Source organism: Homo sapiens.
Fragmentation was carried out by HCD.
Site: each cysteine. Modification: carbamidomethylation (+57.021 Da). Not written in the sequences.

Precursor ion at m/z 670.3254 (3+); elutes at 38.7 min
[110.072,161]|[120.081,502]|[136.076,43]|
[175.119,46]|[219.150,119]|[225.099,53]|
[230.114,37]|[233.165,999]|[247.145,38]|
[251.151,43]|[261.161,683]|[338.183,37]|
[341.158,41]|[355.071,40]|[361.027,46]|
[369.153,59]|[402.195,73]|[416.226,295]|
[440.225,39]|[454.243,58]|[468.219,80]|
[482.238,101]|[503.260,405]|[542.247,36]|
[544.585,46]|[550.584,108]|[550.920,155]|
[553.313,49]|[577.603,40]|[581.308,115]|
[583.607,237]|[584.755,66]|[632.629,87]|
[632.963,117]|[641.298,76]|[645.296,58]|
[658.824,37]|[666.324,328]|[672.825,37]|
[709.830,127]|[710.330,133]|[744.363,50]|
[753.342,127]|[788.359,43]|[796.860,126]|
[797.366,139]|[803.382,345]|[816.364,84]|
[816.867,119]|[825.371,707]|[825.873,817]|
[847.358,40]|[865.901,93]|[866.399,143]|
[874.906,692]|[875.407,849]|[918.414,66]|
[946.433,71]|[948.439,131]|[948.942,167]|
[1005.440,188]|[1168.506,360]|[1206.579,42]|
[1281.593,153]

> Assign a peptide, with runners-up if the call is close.
LFVGSSHLYSDHYSPSGR, probability 0.99

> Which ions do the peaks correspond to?
175.119: y1; 416.226: y4; 503.260: y5; 666.324: y6; 803.382: y7; 402.195: y7++; 918.414: y8; 1005.440: y9; 1168.506: y10; 584.755: y10++; 1281.593: y11; 641.298: y11++; 709.830: y12++; 753.342: y13++; 796.860: y14++; 825.371: y15++; 550.584: y15+++; 874.906: y16++; 583.607: y16+++; 948.439: y17++; 632.629: y17+++; 261.161: b2; 1206.579: b11; 797.366: b14++; 816.364: y15-H2O++; 865.901: y16-H2O++; 866.399: y16-NH3++; 788.359: b14-H2O++; 233.165: a2; 219.150: int. FV-CO; 225.099: int. SH; 247.145: int. FV; 251.151: int. HL; 338.183: int. SHL; 369.153: int. GSSH; 110.072: H immonium; 120.081: F immonium; 136.076: Y immonium; 550.920: y15+++ isotope; 632.963: y17+++ isotope; 710.330: y12++ isotope; 816.867: y15-H2O++ isotope; 825.873: y15++ isotope; 875.407: y16++ isotope; 948.942: y17++ isotope